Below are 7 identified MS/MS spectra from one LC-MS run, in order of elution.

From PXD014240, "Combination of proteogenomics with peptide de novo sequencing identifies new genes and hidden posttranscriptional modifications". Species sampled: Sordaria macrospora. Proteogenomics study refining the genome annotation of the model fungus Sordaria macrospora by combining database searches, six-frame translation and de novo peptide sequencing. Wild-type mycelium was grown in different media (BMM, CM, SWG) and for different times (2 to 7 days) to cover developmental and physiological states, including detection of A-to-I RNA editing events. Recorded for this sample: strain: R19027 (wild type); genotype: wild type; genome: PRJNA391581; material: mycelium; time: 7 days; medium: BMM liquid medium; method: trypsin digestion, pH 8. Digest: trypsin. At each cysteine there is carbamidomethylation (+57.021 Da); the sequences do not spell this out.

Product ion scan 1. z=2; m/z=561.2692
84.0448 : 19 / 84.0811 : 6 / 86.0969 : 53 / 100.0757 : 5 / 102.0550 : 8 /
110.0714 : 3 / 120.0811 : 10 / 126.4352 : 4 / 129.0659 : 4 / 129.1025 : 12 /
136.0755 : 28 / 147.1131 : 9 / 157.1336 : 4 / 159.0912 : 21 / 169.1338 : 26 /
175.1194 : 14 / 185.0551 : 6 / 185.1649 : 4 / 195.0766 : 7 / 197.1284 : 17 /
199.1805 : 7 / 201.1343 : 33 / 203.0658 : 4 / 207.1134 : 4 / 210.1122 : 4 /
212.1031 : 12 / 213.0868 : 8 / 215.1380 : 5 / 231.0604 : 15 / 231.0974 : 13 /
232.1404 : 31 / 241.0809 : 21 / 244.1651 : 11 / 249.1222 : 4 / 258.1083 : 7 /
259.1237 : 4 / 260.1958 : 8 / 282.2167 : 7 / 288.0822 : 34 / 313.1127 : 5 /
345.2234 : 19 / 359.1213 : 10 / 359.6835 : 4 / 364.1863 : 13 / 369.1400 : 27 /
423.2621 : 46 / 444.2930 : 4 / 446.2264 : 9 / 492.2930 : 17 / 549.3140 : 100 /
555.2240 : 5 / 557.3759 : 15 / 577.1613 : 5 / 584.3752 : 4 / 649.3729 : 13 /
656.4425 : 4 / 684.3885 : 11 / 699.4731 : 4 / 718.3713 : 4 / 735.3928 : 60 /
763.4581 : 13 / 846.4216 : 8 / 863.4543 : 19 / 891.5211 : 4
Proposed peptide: EEQWGFLGR - 90%
Precursor error: -5.6 ppm | Protein: NADH dehydrogenase [ubiquinone] 1 alpha subcomplex assembly factor 3 (SMACR_02132, A0A8S8ZYC9) | Position in protein: 182-190
Peaks accounted for: 175.1194 y1; 232.1404 y2; 345.2234 y3; 492.2930 y4; 549.3140 y5; 735.3928 y6; 863.4543 y7; 718.3713 y6-NH3; 359.6835 y6-NH3++; 846.4216 y7-NH3; 241.0809 b2-H2O; 369.1400 b3-H2O; 555.2240 b4-H2O; 102.0550 a1; 231.0974 a2; 258.1083 internal-EQ; 84.0448 imm. E-H2O; 86.0969 imm. L/I; 120.0811 imm. F; 159.0912 imm. W

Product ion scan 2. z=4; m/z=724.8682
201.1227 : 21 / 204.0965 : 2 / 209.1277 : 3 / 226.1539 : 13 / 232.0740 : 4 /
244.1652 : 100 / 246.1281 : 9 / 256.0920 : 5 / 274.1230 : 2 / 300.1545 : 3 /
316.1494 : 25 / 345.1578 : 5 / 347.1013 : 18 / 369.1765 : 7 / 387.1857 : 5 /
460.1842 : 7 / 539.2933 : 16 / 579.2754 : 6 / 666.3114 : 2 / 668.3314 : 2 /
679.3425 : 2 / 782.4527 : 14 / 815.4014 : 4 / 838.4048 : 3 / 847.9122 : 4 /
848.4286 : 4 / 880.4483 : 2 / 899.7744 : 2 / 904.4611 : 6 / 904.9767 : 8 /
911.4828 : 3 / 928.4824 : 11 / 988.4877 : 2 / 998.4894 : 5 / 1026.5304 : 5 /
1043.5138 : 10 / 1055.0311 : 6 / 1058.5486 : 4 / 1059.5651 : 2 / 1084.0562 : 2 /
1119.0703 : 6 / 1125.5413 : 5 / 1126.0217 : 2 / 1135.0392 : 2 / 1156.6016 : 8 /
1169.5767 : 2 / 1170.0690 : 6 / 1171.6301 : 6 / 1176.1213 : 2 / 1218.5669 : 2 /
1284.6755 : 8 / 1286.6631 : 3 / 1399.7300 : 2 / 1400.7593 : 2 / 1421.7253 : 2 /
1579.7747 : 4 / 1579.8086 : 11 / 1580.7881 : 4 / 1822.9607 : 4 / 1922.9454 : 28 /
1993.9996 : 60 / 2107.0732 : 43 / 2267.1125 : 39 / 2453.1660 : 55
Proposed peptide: SIDACLADLDGTHKIDIFEPARVDPK - 90%
Precursor error: +0.0 ppm
Peaks accounted for: 244.1652 y2; 782.4527 y7; 911.4828 y8; 1058.5486 y9; 1171.6301 y10; 1286.6631 y11; 1399.7300 y12; 1822.9607 y16; 1119.0703 y20++; 201.1227 b2; 316.1494 b3; 387.1857 b4; 226.1539 y2-H2O; 369.1765 b4-H2O; 300.1545 internal-IDA; 345.1578 internal-ACL; 347.1013 internal-DAC; 460.1842 internal-IDAC

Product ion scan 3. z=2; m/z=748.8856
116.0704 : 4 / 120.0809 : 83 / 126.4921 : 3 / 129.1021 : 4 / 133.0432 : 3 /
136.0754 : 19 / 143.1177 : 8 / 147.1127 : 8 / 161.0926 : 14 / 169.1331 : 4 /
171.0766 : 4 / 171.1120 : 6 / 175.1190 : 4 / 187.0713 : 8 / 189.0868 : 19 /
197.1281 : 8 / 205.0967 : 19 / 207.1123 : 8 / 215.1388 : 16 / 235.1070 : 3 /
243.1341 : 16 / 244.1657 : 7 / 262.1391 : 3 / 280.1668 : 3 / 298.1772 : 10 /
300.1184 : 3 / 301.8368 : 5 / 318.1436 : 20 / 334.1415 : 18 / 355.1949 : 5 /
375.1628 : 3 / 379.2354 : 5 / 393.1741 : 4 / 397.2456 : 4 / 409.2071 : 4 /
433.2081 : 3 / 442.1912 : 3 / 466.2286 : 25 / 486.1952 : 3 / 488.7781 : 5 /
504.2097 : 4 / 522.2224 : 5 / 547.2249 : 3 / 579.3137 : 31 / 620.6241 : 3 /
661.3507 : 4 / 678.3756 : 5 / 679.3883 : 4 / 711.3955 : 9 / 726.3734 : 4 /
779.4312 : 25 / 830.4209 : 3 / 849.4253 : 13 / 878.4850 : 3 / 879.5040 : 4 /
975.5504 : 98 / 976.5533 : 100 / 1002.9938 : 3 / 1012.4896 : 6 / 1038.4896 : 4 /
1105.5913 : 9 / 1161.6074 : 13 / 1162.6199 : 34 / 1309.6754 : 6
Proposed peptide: TSFGEPVTVLGFDK - 99%
Precursor error: +0.5 ppm | Protein: Polynucleotide 5'-hydroxyl-kinase GRC3 (CLP1, A0A8S8ZWX7) | Position in protein: 336-349
Peaks accounted for: 147.1127 y1; 262.1391 y2; 409.2071 y3; 466.2286 y4; 579.3137 y5; 678.3756 y6; 779.4312 y7; 878.4850 y8; 975.5504 y9; 1161.6074 y11; 189.0868 b2; 393.1741 b4; 522.2224 b5; 129.1021 y1-H2O; 661.3507 y6-NH3; 171.0766 b2-H2O; 318.1436 b3-H2O; 375.1628 b4-H2O; 504.2097 b5-H2O; 161.0926 a2; 143.1177 internal-LG-CO; 169.1331 internal-PV-CO; 171.1120 internal-LG; 187.0713 internal-GE; 197.1281 internal-PV; 205.0967 internal-FG; 207.1123 internal-SF-CO; 235.1070 internal-SF; 280.1668 internal-PVT-H2O; 298.1772 internal-PVT; 334.1415 internal-FGE; 397.2456 internal-PVTV; 433.2081 internal-LGFD; 120.0809 imm. F; 976.5533 y9 isotope

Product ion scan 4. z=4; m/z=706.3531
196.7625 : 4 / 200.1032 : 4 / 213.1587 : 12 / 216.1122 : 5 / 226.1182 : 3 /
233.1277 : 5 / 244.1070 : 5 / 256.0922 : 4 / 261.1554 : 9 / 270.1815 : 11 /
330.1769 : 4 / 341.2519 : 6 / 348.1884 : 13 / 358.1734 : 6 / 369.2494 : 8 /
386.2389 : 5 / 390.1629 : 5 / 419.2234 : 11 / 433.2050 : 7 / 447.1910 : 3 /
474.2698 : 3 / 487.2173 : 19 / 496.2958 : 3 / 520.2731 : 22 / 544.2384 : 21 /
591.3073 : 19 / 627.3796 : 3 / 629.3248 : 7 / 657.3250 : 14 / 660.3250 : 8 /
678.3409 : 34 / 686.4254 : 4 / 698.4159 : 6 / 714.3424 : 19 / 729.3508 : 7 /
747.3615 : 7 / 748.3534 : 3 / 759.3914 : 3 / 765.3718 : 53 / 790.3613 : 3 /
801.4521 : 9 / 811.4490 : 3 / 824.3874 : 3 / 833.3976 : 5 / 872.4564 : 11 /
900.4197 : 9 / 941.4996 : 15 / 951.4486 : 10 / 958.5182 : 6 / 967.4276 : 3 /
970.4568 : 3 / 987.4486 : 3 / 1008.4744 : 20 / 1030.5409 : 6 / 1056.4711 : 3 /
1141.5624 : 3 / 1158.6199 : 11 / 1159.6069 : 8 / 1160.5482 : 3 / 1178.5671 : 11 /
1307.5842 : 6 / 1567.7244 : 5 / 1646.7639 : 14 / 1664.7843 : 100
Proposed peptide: IVGVFGLDASAQPPYEGLGWSSATASNK - 99%
Precursor error: -3.2 ppm | Protein: cysteine--tRNA ligase (SMACR_03362, A0A8S8ZV43) | Position in protein: 600-627
Peaks accounted for: 261.1554 y2; 348.1884 y3; 419.2234 y4; 520.2731 y5; 591.3073 y6; 678.3409 y7; 765.3718 y8; 951.4486 y9; 1008.4744 y10; 1178.5671 y12; 1567.7244 y15; 1664.7843 y16; 213.1587 b2; 270.1815 b3; 369.2494 b4; 686.4254 b7; 801.4521 b8; 1030.5409 b11; 1158.6199 b12; 330.1769 y3-H2O; 660.3250 y7-H2O; 747.3615 y8-H2O; 748.3534 y8-NH3; 1160.5482 y12-H2O; 1646.7639 y16-H2O; 824.3874 y16-NH3++; 941.4996 b10-H2O; 341.2519 a4; 200.1032 internal-AQ; 216.1122 internal-GW-CO; 226.1182 internal-QP; 244.1070 internal-GW; 358.1734 internal-PPY; 390.1629 internal-PYE; 433.2050 internal-FGLD; 487.2173 internal-PPYE; 544.2384 internal-PPYEG; 657.3250 internal-PPYEGL

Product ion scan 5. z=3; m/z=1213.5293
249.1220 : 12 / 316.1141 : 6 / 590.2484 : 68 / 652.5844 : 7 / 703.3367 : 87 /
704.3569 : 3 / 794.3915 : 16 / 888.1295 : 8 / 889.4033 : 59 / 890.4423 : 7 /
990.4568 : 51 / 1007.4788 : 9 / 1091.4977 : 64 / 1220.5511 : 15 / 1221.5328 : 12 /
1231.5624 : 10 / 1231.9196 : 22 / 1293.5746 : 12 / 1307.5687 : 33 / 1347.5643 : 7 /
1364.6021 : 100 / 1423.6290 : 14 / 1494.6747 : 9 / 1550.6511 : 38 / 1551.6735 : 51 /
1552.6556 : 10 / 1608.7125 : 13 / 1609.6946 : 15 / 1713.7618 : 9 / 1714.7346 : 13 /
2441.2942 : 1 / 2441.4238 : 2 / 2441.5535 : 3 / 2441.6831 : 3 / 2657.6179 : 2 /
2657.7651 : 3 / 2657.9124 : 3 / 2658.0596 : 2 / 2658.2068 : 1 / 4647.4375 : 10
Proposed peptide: TFGFAGGRPDTWEADESTYWGSETTWLGNEDR - 90%
Precursor error: +0.1 ppm | Protein: Catalase-peroxidase (katG, A0A8S8ZXI8) | Position in protein: 163-194
Peaks accounted for: 590.2484 y5; 703.3367 y6; 889.4033 y7; 990.4568 y8; 1091.4977 y9; 1220.5511 y10; 1307.5687 y11; 1364.6021 y12; 1713.7618 y14; 249.1220 b2; 794.3915 b8; 1608.7125 b15; 1347.5643 y12-NH3; 316.1141 internal-EAD

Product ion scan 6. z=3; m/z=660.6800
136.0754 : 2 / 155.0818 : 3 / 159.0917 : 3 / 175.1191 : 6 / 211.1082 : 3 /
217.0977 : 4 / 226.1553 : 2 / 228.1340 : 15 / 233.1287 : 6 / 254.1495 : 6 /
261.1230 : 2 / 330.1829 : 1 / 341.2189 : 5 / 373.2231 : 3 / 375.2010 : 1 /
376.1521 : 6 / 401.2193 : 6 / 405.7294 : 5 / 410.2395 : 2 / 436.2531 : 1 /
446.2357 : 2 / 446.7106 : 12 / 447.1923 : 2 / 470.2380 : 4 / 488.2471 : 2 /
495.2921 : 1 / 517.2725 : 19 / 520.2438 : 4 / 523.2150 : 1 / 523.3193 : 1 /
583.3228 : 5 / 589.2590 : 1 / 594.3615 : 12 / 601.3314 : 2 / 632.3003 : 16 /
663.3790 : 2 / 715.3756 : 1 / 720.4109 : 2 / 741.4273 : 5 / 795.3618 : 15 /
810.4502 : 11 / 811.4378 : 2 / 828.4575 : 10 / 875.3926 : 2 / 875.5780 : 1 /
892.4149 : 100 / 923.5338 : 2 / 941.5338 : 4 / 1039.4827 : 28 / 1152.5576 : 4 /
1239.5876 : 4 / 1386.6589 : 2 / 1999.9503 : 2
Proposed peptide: VQLPGVFSIFPYDAAAER - 99%
Precursor error: +1.5 ppm | Protein: DUF3669 domain-containing protein (SMACR_03379, A0A8S8ZSB2) | Position in protein: 107-124
Peaks accounted for: 175.1191 y1; 375.2010 y3; 446.2357 y4; 517.2725 y5; 632.3003 y6; 795.3618 y7; 892.4149 y8; 446.7106 y8++; 1039.4827 y9; 520.2438 y9++; 1152.5576 y10; 1239.5876 y11; 1386.6589 y12; 228.1340 b2; 341.2189 b3; 495.2921 b5; 594.3615 b6; 741.4273 b7; 828.4575 b8; 941.5338 b9; 875.3926 y8-NH3; 211.1082 b2-NH3; 810.4502 b8-H2O; 811.4378 b8-NH3; 923.5338 b9-H2O; 155.0818 internal-PG; 233.1287 internal-PY-CO; 254.1495 internal-PGV; 261.1230 internal-PY; 376.1521 internal-PYD; 401.2193 internal-PGVF; 488.2471 internal-PGVFS; 523.2150 internal-FPYD; 589.2590 internal-PYDAAA; 601.3314 internal-PGVFSI; 136.0754 imm. Y

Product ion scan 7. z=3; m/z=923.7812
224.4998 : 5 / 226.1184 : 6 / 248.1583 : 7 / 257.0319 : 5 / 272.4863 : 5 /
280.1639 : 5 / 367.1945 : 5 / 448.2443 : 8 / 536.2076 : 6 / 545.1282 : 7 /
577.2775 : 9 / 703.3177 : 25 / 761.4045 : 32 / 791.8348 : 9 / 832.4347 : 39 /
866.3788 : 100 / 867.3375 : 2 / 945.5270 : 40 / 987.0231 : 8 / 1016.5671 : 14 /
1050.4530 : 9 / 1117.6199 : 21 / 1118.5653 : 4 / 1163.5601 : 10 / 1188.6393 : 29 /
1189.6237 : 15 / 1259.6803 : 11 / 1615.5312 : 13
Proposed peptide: RNM[Oxidation]ADVYPSLSEMAATALAALEEATK - 90%
Precursor error: -5.2 ppm | Protein: Alkaline phosphatase (SMACR_01952, A0A8S8ZLL2) | Position in protein: 309-334
Peaks accounted for: 248.1583 y2; 448.2443 y4; 577.2775 y5; 761.4045 y7; 832.4347 y8; 945.5270 y9; 1016.5671 y10; 1117.6199 y11; 1188.6393 y12; 1259.6803 y13; 703.3177 b6; 866.3788 b7; 1050.4530 b9; 1163.5601 b10